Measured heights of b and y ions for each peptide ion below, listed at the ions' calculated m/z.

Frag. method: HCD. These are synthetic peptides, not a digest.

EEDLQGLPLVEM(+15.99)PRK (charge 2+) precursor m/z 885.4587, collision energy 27
147.11:4 <y1>
259.09:2 <b2>
374.12:12 <b3>
400.27:4 <y3>
487.20:6 <b4>
493.28:3 <y8++>
547.30:6 <y4>
578.33:2 <y10++>
615.26:4 <b5>
642.36:4 <y11++>
672.28:11 <b6>
676.34:8 <y5>
698.90:5 <y12++>
756.42:4 <y13++>
775.41:5 <y6>
785.37:13 <b7>
888.50:2 <y7>
985.55:100 <y8>
1098.63:6 <y9>
1155.66:32 <y10>
1283.71:10 <y11>

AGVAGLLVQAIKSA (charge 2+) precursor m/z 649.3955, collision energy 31
129.07:4 <b2>
177.09:2 <y2>
228.13:100 <b3>
299.17:30 <b4>
356.19:22 <b5>
469.28:45 <b6>
489.30:32 <y5>
582.36:39 <b7>
617.36:41 <y6>
681.43:13 <b8>
716.43:61 <y7>
809.49:12 <b9>
829.51:50 <y8>
942.60:11 <y9>
999.62:41 <y10>
1070.66:30 <y11>

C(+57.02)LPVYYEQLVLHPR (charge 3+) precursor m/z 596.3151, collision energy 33
175.12:20 <y1>
205.12:5 <y3++>
261.66:5 <y4++>
272.17:100 <y2>
274.12:58 <b2>
311.20:5 <y5++>
367.74:2 <y6++>
371.17:7 <b3>
409.23:75 <y3>
431.77:3 <y7++>
470.24:7 <b4>
522.31:87 <y4>
577.82:14 <y9++>
621.38:76 <y5>
633.31:8 <b5>
659.35:44 <y10++>
708.89:12 <y11++>
734.47:43 <y6>
757.41:56 <y12++>
796.37:8 <b6>
862.53:45 <y7>
991.57:40 <y8>
1053.47:2 <b8>
1154.63:38 <y9>
1317.69:43 <y10>
1416.76:5 <y11>

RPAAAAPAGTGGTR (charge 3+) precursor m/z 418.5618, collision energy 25
175.12:3 <y1>
234.14:3 <b5++>
246.13:2 <y5++>
269.66:8 <b6++>
318.18:11 <b7++>
333.19:3 <y3>
353.70:3 <b8++>
358.69:43 <y8++>
390.21:19 <y4>
394.21:2 <y9++>
396.24:4 <b4>
432.74:1 <b10++>
467.27:28 <b5>
491.26:9 <y5>
538.31:100 <b6>
548.28:40 <y6>
549.29:8 <y13++>
619.32:23 <y7>
706.40:6 <b8>
716.37:13 <y8>
763.42:6 <b9>

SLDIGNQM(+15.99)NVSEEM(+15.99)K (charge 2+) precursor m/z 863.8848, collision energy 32
147.11:14 <y1>
201.12:54 <b2>
294.15:22 <y2>
316.15:100 <b3>
423.19:5 <y3>
552.23:13 <y4>
621.26:5 <y10++>
639.27:60 <y5>
738.33:5 <y6>
852.38:20 <y7>
999.41:13 <y8>
1127.47:5 <y9>
1241.51:4 <y10>
1298.54:20 <y11>

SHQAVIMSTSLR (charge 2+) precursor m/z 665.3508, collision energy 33
175.12:10 <y1>
225.10:100 <b2>
288.20:1 <y2>
353.16:32 <b3>
375.24:2 <y3>
424.19:19 <b4>
476.28:3 <y4>
523.26:12 <b5>
563.31:8 <y5>
621.83:7 <y11++>
636.35:4 <b6>
694.36:17 <y6>
767.39:1 <b7>
807.44:27 <y7>
906.51:21 <y8>
977.54:44 <y9>
1105.60:46 <y10>

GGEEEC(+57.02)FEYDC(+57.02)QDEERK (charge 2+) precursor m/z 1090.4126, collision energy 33
115.05:12 <b2>
244.09:34 <b3>
303.21:23 <y2>
373.14:32 <b4>
432.26:23 <y3>
502.18:26 <b5>
561.30:39 <y4>
662.21:14 <b6>
676.33:27 <y5>
804.38:18 <y6>
809.28:23 <b7>
839.83:36 <y12++>
904.35:23 <y13++>
938.32:13 <b8>
964.42:100 <y7>
968.87:16 <y14++>
1079.44:81 <y8>
1242.51:93 <y9>
1371.55:61 <y10>
1518.62:38 <y11>
1678.65:15 <y12>

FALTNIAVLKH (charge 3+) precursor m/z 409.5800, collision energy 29
156.08:100 <y1>
219.11:46 <b2>
248.67:5 <y4++>
284.17:25 <y2>
332.20:9 <b3>
397.26:28 <y3>
397.75:13 <y7++>
433.24:6 <b4>
448.27:39 <y8++>
496.32:39 <y4>
504.81:28 <y9++>
540.33:16 <y10++>
547.29:19 <b5>
567.36:76 <y5>
660.37:11 <b6>
680.45:16 <y6>
794.49:20 <y7>
895.54:14 <y8>

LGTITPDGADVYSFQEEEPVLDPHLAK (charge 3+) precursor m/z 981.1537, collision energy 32
147.11:3 <y1>
171.11:5 <b2>
218.15:4 <y2>
272.16:20 <b3>
331.23:8 <y3>
385.24:2 <b4>
468.29:17 <y4>
486.29:6 <b5>
495.29:9 <y9++>
565.35:100 <y5>
680.37:11 <y6>
793.46:10 <y7>
826.43:2 <b9>
892.53:3 <y8>
941.46:3 <b10>
989.58:40 <y9>
1040.53:3 <b11>
1118.62:6 <y10>
1203.59:1 <b12>
1228.58:6 <y22++>
1247.66:5 <y11>
1279.11:1 <y23++>
1290.62:1 <b13>
1376.71:5 <y12>
1504.76:2 <y13>
1651.83:2 <y14>
1738.86:3 <y15>
1901.93:2 <y16>